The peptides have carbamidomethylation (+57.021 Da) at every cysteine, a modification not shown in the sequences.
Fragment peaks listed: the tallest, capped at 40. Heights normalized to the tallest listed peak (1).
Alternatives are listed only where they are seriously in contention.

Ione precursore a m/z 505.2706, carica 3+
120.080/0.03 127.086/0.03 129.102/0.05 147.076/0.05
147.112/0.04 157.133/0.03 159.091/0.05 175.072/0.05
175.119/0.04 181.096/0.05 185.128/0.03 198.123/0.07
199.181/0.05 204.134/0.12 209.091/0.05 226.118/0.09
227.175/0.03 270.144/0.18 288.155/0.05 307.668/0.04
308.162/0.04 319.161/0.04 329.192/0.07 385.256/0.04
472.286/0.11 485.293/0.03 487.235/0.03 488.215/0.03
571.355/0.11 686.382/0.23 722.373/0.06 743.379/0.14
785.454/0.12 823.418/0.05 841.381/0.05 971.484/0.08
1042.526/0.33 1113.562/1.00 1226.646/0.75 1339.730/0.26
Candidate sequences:
- SSLLAALDEERPGR (confident, 99%)
Modifications: none | Elemental formula: C63H108N20O23 | Theoretical neutral mass: 1512.7896 Da | Mass error: +0.2 ppm | Explained intensity: 69% | Bonds covered: 10 of 13 | Stretches of unproven order: L7-D8, P12-G13
Fragment assignments: 175.12 y1, 329.19 y3, 485.29 y4, 307.67 y5(2+), 743.38 y6, 971.48 y8, 1042.53 y9, 1113.56 y10, 1226.65 y11, 1339.73 y12, 175.07 b2, 288.16 b3, 841.38 y7-NH3, 270.14 b3-H2O, 147.08 a2, 157.13 internal LA-CO, 185.13 internal LA, 199.18 internal LL-CO, 227.18 internal LL

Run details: Cell line proteomes, likely fractionated for deep coverage and in part stable isotope labelled; LC-MS/MS on Orbitrap Fusion Lumos; reprocessed with MaxQuant. Proteolysis: trypsin. Instrument = Orbitrap Fusion Lumos.